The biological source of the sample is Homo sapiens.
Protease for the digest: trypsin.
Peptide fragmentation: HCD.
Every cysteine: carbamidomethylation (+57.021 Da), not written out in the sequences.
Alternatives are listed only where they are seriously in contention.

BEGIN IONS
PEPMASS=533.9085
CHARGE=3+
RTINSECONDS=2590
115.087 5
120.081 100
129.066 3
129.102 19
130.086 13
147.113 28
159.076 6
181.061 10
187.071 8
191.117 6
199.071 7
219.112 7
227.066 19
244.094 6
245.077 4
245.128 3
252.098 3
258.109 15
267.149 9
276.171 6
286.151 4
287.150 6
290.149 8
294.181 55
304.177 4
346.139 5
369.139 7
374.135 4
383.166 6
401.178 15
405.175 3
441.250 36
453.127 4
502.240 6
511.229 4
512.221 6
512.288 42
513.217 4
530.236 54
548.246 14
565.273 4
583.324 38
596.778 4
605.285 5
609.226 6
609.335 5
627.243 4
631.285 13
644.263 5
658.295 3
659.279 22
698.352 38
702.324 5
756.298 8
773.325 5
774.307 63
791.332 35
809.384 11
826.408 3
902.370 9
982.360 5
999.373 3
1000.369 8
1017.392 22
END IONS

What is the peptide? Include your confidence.
[-17.0265]-QDFREDQDAAFFK
Est. probability: 99%

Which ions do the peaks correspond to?
120.081 (immonium F), 129.102 (y1-H2O), 130.086 (y1-NH3), 147.113 (y1), 159.076 (int DA-CO), 187.071 (int DA), 191.117 (int AF-CO), 199.071 (a2), 219.112 (int AF), 227.066 (b2), 244.094 (int DQ), 245.077 (int ED), 258.109 (int DAA), 276.171 (y2-H2O), 286.151 (int RE), 290.149 (int AAF), 294.181 (y2), 304.177 (int FR), 346.139 (a3), 374.135 (b3), 383.166 (int RED-H2O), 401.178 (int RED), 405.175 (int DAAF), 441.250 (y3), 502.240 (a4), 512.221 (b4-H2O), 512.288 (y4), 530.236 (b4), 548.246 (int DFRE), 583.324 (y5), 605.285 (y10-NH3 2+), 631.285 (a5), 659.279 (b5), 698.352 (y6), 756.298 (b6-H2O), 774.307 (b6), 809.384 (y7-NH3), 826.408 (y7), 902.370 (b7), 999.373 (b8-H2O), 1000.369 (b8-NH3), 1017.392 (b8)

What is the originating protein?
Interferon regulatory factor 9 (IRF9, Q00978), residues 48 to 60.

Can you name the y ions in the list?
y1, y2, y3, y4, y5, y6 and y7.

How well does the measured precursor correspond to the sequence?
The calculated m/z equals 533.9073; accordingly, the error equals +2.2 ppm.